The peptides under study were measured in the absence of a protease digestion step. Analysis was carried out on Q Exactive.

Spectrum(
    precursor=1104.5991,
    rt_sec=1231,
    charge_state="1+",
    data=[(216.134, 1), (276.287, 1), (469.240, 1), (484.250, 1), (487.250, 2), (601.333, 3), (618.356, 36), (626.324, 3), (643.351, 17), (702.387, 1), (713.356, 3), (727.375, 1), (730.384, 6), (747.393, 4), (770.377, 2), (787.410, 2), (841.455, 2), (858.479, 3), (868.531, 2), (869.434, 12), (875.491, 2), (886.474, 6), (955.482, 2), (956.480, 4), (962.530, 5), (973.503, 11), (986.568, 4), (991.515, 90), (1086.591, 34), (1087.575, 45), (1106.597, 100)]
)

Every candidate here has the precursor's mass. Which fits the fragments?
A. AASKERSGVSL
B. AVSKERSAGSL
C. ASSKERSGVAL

Chosen: A (AASKERSGVSL). Matched b and y ions: 10 for A, 2 for B and 1 for C.

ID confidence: confident
Ions assigned: 216.134 -> int. SK; 469.240 -> b5-18; 487.250 -> b5; 601.333 -> y6-17; 618.356 -> y6; 626.324 -> b6-17; 643.351 -> b6; 702.387 -> a7; 713.356 -> b7-17; 730.384 -> b7; 747.393 -> y7; 770.377 -> b8-17; 787.410 -> b8; 858.479 -> a9; 875.491 -> y8; 886.474 -> b9; 956.480 -> b10-17; 962.530 -> y9; 973.503 -> b10; 1086.591 -> precursor-18; 1087.575 -> precursor-17